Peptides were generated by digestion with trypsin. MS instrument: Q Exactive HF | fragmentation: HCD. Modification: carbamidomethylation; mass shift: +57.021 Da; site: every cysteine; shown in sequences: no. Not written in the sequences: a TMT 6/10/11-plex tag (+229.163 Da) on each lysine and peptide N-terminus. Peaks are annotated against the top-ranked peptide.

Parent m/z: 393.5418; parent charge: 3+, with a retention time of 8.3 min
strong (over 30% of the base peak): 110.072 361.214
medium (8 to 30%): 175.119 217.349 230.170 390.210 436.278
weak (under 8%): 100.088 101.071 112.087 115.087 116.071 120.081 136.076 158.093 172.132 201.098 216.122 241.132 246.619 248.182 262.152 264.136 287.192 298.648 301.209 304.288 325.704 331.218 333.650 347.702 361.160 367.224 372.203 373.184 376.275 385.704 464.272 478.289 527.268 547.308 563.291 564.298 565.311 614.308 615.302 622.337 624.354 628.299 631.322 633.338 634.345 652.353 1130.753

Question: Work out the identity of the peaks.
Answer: y1 (175.12) | y2 (262.15) | y3 (390.21) | y4 (527.27) | y4^2+ (264.14) | y5 (614.31) | b1 (331.22) | b2 (478.29) | b3 (565.31) | b4 (652.35) | y1-NH3 (158.09) | y3-H2O (372.20) | y3-NH3 (373.18) | y5-H2O^2+ (298.65) | b3-H2O (547.31) | b4-H2O (634.35) | a4 (624.35) | imm(Q) (101.07) | imm(H) (110.07) | imm(R-NH3) (112.09) | imm(F) (120.08) | whole tag (230.17)

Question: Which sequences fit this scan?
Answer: TFSSHQSR, probability 99%